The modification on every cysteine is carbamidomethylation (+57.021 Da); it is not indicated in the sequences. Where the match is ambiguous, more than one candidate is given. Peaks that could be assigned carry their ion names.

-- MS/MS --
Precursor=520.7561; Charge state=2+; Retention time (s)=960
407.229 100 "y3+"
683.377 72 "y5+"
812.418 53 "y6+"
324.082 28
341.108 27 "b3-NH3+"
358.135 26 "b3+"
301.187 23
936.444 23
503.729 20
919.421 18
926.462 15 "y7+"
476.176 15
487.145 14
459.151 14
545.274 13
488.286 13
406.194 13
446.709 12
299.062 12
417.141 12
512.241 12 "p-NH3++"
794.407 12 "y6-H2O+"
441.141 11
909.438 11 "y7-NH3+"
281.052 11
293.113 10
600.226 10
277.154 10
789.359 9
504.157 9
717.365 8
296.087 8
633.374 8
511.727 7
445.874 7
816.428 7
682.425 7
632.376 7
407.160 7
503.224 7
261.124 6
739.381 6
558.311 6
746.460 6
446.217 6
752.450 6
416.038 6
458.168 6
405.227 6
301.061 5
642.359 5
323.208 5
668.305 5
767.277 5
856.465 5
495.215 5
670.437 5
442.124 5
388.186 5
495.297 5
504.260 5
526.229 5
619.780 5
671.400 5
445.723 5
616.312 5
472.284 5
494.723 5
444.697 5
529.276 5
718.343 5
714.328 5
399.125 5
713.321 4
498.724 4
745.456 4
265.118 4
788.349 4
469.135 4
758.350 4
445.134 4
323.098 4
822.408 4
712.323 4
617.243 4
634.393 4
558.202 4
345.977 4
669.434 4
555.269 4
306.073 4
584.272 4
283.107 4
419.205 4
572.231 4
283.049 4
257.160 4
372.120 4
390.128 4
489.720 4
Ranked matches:
- NNEYLYPK [0.95]
Bond coverage: 4 of 7; From protein: Glutamate--cysteine ligase (MXAN_5806, Q1D080); Location: 272-279; Species: Myxococcus xanthus; Residues whose order the peaks leave open: Y4-L5, Y6-K8

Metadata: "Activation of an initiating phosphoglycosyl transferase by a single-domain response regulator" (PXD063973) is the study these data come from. The sample was obtained from Myxococcus xanthus DK 1622. Conditions of this sample: strain: DK1622 background; material: cells. Cleaved with trypsin. For these measurements the instrument was Orbitrap Exploris 480 and fragmentation was done by HCD.